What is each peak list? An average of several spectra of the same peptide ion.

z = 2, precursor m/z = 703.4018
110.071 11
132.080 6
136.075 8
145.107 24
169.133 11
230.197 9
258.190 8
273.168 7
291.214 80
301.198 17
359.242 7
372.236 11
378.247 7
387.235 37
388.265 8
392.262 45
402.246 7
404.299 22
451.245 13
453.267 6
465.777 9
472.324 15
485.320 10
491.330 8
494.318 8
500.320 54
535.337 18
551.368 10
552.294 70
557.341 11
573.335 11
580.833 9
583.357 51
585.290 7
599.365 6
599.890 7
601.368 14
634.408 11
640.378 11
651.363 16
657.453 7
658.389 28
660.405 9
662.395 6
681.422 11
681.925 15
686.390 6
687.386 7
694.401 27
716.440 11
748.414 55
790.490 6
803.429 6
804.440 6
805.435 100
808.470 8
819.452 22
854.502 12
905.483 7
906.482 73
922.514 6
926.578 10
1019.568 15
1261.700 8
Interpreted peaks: 291.214 y1; 392.262 y2; 552.294 y3; 651.363 y4; 748.414 y5; 805.435 y6; 906.482 y7; 1019.568 y8; 258.190 b1; 387.235 b2; 500.320 b3; 601.368 b4; 658.389 b5; 854.502 b7; 583.357 b4-H2O; 640.378 b5-H2O; 230.197 a1; 359.242 a2; 472.324 a3; 694.401 prec-H2O^2; 145.107 intact tag
Candidates:
* [iTRAQ4plex]-LELTGPVC[Carbamidomethyl]TK[iTRAQ4plex] [confident, 99%]
PTMs: an iTRAQ 4-plex tag on the N-terminus, carbamidomethylation on C8 and an iTRAQ 4-plex tag on K10 | Formula: C56[13C]6H108N14[15N]2O18S | Calculated monoisotopic mass: 1404.7890 Da | Explained intensity: 65% | Backbone bonds with an ion: 9 of 9 | Order taken from the database: none

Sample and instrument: The sample derives from Plasmodium falciparum. Ion dissociation was performed by HCD.